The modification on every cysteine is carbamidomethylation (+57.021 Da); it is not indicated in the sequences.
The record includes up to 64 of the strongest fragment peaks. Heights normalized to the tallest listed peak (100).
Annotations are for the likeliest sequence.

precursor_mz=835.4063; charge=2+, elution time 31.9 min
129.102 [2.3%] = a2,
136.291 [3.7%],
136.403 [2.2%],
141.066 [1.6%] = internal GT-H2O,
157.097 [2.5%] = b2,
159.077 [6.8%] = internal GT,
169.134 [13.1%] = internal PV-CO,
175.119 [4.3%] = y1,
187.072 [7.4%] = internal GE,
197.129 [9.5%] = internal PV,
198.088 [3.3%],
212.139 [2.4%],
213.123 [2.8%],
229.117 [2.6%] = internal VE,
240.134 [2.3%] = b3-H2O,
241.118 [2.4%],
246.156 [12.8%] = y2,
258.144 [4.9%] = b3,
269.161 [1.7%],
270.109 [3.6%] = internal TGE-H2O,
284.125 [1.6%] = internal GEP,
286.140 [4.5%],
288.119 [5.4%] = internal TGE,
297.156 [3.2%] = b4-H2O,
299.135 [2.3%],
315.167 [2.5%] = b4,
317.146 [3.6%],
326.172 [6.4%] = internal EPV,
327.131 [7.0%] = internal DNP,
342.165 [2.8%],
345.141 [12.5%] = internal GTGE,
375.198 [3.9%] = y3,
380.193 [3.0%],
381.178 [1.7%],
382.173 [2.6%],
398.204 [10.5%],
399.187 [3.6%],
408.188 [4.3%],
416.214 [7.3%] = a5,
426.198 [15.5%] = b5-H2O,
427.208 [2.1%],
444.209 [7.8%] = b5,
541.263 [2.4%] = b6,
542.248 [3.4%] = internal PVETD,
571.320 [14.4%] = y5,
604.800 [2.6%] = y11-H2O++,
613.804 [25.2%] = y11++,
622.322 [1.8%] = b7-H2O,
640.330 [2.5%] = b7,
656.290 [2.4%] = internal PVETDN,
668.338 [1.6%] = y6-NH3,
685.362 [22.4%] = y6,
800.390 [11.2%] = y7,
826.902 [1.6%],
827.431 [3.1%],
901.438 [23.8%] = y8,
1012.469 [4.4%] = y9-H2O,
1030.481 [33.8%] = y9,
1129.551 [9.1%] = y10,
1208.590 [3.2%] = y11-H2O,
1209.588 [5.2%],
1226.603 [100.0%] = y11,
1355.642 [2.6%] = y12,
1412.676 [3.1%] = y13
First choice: VGTGEPVETDNPVEAR [0.99]
Modifications: none
Calculated monoisotopic mass: 1668.7955 Da
Precursor neutral mass: 1668.798 Da
Order not fixed by the main ion series: V1-G2, P12-V13

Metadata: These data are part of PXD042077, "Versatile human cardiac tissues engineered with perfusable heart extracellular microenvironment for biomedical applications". The specimen is from Sus scrofa domesticus. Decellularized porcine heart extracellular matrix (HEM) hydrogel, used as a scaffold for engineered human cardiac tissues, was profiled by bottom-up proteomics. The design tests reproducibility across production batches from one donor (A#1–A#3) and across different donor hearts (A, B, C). The sample: material: decellularized heart extracellular matrix hydrogel. Proteins were digested with trypsin. The peptide ions were fragmented by HCD; the mass spectrometer was Q Exactive HF.